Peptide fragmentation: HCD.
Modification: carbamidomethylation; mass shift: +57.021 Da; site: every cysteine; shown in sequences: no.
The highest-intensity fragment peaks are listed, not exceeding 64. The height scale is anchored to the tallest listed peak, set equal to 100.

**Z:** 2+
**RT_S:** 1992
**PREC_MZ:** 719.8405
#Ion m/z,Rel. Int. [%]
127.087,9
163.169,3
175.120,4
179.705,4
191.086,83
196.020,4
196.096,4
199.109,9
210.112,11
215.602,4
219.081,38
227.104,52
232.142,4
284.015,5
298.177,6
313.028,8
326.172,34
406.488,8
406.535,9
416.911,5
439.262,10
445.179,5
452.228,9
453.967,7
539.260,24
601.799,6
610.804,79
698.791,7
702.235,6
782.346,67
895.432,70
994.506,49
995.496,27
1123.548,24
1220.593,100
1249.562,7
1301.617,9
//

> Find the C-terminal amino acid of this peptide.
Arginine (R)

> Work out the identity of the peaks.
| m/z | ion |
|---|---|
| 1220.593 | y11 |
| 191.086 | a2 |
| 610.804 | y11^2+ |
| 895.432 | y8 |
| 782.346 | y7 |
| 227.104 | PE internal |
| 994.506 | y9 |
| 219.081 | b2 |
| 326.172 | PEV internal |
| 539.260 | y5 |
| 1123.548 | y10 |
| 452.228 | y4 |
| 199.109 | PE-CO internal |
| 601.799 | y11-H2O^2+ |
| 445.179 | b4 |
| 232.142 | y2 |
| 175.120 | y1 |

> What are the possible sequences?
M(ox)APEVINESGYGR
Estimated confidence: 0.99

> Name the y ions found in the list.
y1, y2, y4, y5, y7, y8, y9, y10 and y11.

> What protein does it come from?
Mitogen-activated protein kinase kinase kinase 19 (MAP3K19, Q56UN5), residues 1234 to 1246.

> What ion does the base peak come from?
The ion y11 gives the peak at m/z 1220.593; it corresponds to the last 11 residues (PEVINESGYGR), charge 1+.